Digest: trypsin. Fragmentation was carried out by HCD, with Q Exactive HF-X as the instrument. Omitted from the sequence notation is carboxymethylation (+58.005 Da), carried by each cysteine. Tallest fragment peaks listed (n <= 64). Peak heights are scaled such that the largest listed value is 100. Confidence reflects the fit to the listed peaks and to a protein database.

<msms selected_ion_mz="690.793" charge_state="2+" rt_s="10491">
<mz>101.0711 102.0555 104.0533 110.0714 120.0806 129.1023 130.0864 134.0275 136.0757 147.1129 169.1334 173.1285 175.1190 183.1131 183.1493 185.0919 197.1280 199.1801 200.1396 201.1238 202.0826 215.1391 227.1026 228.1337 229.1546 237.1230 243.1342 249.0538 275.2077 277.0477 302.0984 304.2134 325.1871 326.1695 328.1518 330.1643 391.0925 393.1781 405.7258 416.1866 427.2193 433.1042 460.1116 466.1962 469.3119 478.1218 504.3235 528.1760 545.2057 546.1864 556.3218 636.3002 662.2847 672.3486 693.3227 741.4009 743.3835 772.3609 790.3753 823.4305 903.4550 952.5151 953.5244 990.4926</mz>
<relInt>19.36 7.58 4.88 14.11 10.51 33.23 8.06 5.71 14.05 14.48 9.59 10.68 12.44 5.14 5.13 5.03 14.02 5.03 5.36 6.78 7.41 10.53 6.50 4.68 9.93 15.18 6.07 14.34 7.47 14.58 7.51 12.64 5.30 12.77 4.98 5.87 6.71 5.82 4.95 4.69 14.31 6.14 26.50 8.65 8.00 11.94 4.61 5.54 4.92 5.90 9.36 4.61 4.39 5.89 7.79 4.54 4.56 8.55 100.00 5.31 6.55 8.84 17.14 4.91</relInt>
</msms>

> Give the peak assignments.
790.3753 → y8
129.1023 → y1-18
460.1116 → b4-18
277.0477 → b2
147.1129 → y1
249.0538 → a2
478.1218 → b4
466.1962 → y4
772.3609 → y8-18
130.0864 → y1-17
693.3227 → y7
391.0925 → b3
903.4550 → y9
325.1871 → internal LPGG
990.4926 → y10
228.1337 → internal GGL
636.3002 → y6

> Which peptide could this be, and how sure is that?
DCNSLPGGLGTCK
Probability: 99%

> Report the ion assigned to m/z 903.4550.
The m/z 903.4550 peak is y9, meaning the last 9 residues (LPGGLGTCK), charge 1+.